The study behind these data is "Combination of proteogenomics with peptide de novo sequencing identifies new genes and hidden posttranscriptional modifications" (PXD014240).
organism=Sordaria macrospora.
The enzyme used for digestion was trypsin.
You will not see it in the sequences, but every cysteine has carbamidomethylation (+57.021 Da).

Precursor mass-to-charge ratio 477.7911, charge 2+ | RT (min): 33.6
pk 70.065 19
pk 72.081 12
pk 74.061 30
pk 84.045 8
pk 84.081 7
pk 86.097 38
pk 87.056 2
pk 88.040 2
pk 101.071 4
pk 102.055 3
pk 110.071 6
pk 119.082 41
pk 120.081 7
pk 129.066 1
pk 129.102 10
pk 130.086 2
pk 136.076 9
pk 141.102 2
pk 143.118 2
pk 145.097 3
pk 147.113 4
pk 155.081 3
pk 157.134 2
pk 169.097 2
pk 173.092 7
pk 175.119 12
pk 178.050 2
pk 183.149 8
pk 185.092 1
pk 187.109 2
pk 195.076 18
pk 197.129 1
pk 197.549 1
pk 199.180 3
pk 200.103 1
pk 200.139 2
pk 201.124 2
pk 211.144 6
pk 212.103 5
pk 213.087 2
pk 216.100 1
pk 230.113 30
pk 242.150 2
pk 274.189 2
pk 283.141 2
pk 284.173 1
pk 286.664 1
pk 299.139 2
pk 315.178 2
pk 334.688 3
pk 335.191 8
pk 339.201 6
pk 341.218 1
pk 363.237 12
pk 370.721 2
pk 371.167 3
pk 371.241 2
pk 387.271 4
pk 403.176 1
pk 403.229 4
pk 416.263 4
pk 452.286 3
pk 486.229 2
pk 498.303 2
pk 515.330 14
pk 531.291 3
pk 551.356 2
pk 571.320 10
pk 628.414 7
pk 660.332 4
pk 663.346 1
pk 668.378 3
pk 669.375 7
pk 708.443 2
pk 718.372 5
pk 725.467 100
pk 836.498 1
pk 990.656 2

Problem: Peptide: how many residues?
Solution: Number of residues: 8.

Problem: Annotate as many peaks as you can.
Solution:
y(1)	175.119
y(2)	274.189
y(3)	387.271
y(4)	515.330
y(5)	628.414
y(6)	725.467
y(6)^2+	363.237
b(2)	230.113
y(4)-17	498.303
y(6)-17	708.443
y(7)-17	836.498
b(2)-18	212.103
b(2)-17	213.087
a(1)	74.061
internal PL-28	183.149
internal PL	211.144
internal LQ	242.150
internal QPL	339.201
internal QLV	341.218
internal PLQL	452.286
internal PLQLV	551.356
imm(P)	70.065
imm(V)	72.081
imm(Q-17)	84.045
imm(L/I)	86.097
imm(Q)	101.071

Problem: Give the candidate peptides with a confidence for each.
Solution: TQPLQLVR
Probability correct: 99%

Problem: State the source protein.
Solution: Phosphatidylinositol transfer protein SFH5 (SMACR_03640, A0A8S8ZAY3), residues 152 to 159.

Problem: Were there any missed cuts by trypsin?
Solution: Zero missed sites.

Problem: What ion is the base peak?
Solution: The annotation at m/z 725.467 is y(6), which stands for the last 6 residues (PLQLVR), charge 1+.

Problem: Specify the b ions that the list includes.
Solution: b2.